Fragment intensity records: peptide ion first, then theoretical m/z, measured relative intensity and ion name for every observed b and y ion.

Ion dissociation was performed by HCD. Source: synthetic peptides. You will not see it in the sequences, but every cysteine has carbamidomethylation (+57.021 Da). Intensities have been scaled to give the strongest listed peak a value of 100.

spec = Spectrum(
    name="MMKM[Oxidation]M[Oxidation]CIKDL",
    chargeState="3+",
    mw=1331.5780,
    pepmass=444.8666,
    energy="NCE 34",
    mz=np.array([1070.504, 942.409, 795.374, 648.339, 601.276, 538.219, 535.756, 488.308, 375.224, 263.088, 247.129, 132.102]),
    h=np.array([4, 17, 18, 25, 31, 4, 43, 23, 100, 11, 49, 55]),
    assignment=["y8", "y7", "y6", "y5", "y9++", "b4", "y8++", "y4", "y3", "b2", "y2", "y1"]
)

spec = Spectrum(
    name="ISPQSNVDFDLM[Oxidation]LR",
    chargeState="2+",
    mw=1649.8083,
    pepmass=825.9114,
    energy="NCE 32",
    mz=np.array([1450.699, 1353.647, 1225.588, 1138.556, 1024.513, 925.445, 810.418, 769.369, 725.853, 663.349, 613.298, 548.323, 513.267, 435.238, 426.235, 288.203, 201.123, 175.119]),
    h=np.array([7, 8, 70, 22, 22, 62, 29, 9, 100, 17, 4, 25, 1, 8, 3, 8, 7, 11]),
    assignment=["y12", "y11", "y10", "y9", "y8", "y7", "y6", "y13++", "y12++", "y5", "y10++", "y4", "b5", "y3", "b4", "y2", "b2", "y1"]
)

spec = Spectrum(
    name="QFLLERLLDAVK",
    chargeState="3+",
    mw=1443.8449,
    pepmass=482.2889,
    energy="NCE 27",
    mz=np.array([1199.678, 943.557, 658.900, 658.413, 649.877, 600.343, 585.366, 564.824, 545.329, 528.824, 507.311, 472.282, 432.245, 407.761, 389.218, 317.218, 276.134, 273.168, 246.181, 147.113]),
    h=np.array([1, 1, 14, 2, 2, 1, 64, 1, 4, 100, 1, 67, 8, 12, 1, 15, 4, 1, 3, 19]),
    assignment=["b10", "y8", "y11++", "y6", "b11++", "b10++", "y10++", "b9++", "y5", "y9++", "b8++", "y8++", "y4", "y7++", "b3", "y3", "b2", "y5++", "y2", "y1"]
)

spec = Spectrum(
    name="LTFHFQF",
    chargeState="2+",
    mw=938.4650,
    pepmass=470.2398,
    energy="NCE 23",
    mz=np.array([826.388, 774.393, 725.341, 646.335, 413.698, 387.700, 215.139, 166.086]),
    h=np.array([65, 60, 71, 19, 21, 20, 49, 100]),
    assignment=["y6", "b6", "y5", "b5", "y6++", "b6++", "b2", "y1"]
)

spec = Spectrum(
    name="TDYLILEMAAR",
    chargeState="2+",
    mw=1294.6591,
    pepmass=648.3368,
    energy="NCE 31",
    mz=np.array([1194.619, 1079.592, 916.528, 848.440, 803.444, 719.397, 690.360, 606.313, 577.276, 493.229, 448.234, 402.226, 380.145, 317.193, 246.156, 217.082, 175.119]),
    h=np.array([2, 15, 33, 1, 83, 1, 100, 8, 39, 29, 19, 1, 73, 6, 5, 26, 7]),
    assignment=["y10", "y9", "y8", "b7", "y7", "b6", "y6", "b5", "y5", "b4", "y4", "y7++", "b3", "y3", "y2", "b2", "y1"]
)

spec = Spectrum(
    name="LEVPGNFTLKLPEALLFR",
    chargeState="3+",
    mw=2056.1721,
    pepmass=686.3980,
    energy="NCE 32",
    mz=np.array([1447.867, 1300.799, 1199.751, 1099.615, 1086.667, 972.551, 958.572, 908.030, 858.496, 845.488, 809.969, 781.459, 748.435, 724.437, 650.903, 619.393, 600.379, 548.355, 543.837, 479.790, 439.255, 435.271, 423.248, 342.202, 322.187, 243.134, 175.119]),
    h=np.array([1, 4, 5, 1, 9, 3, 13, 20, 94, 36, 6, 3, 3, 2, 1, 5, 1, 1, 1, 2, 1, 2, 10, 9, 1, 100, 3]),
    assignment=["y12", "y11", "y10", "b10", "y9", "y17++", "y8", "y16++", "y15++", "y7", "y14++", "y13++", "y6", "y12++", "y11++", "y5", "y10++", "y4", "y9++", "y8++", "b4", "y3", "y7++", "b3", "y2", "b2", "y1"]
)

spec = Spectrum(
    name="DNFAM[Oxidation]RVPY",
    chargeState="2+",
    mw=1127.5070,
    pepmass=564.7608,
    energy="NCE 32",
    mz=np.array([899.444, 850.388, 752.376, 751.319, 681.339, 595.218, 534.303, 450.226, 448.183, 425.697, 378.202, 377.146, 376.692, 376.163, 279.134, 230.077, 182.081]),
    h=np.array([11, 21, 32, 19, 20, 1, 10, 3, 2, 1, 1, 8, 1, 4, 100, 44, 15]),
    assignment=["y7", "b7", "y6", "b6", "y5", "b5", "y4", "y7++", "b4", "b7++", "y3", "b3", "y6++", "b6++", "y2", "b2", "y1"]
)

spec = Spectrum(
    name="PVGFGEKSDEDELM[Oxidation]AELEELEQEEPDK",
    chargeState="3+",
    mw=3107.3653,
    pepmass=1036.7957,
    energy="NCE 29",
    mz=np.array([1558.712, 1550.668, 1487.675, 1358.632, 1290.548, 1246.555, 1245.548, 1116.505, 1061.462, 1046.479, 987.463, 932.419, 875.877, 874.379, 811.356, 779.860, 775.838, 745.336, 744.341, 702.320, 645.778, 617.278, 587.282, 581.257, 488.235, 401.218, 359.193, 262.140, 254.150, 197.128, 147.113]),
    h=np.array([28, 12, 27, 47, 22, 33, 64, 42, 17, 12, 37, 20, 41, 45, 17, 10, 35, 25, 9, 24, 20, 20, 13, 8, 21, 7, 100, 8, 11, 23, 12]),
    assignment=["y13", "b14", "y12", "y11", "b12", "b22++", "y10", "y9", "b19++", "b10", "y8", "b17++", "b16++", "y7", "b15++", "y13++", "b14++", "y6", "y12++", "b13++", "b12++", "y5", "b6", "b11++", "y4", "b4", "y3", "y2", "b3", "b2", "y1"]
)